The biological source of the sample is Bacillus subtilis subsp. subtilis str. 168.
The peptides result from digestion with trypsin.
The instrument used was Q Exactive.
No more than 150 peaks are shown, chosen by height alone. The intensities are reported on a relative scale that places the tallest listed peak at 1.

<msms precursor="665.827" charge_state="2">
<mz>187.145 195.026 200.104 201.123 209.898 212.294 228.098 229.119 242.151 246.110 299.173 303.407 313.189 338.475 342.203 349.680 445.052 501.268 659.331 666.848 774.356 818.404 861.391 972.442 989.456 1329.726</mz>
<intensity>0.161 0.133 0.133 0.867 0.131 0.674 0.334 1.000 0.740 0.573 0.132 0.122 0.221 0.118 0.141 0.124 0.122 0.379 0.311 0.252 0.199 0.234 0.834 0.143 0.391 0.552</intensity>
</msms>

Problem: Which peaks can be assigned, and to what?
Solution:
mz,ion
501.27,y4
659.33,y6
861.39,y8
989.46,y9
229.12,b2
342.20,b3
201.12,a2
242.15,int(LQ)

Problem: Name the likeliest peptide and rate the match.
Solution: DILQSDSAPQEK
How sure: very strong

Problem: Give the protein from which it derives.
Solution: Protein phosphatase PrpC (prpC, O34779), residues 208 to 219.

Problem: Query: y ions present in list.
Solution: y4, y6, y8 and y9.

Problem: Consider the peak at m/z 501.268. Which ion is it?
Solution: Ion: y4. m/z: 501.268. Corresponds to the last 4 residues (PQEK), charge 1+.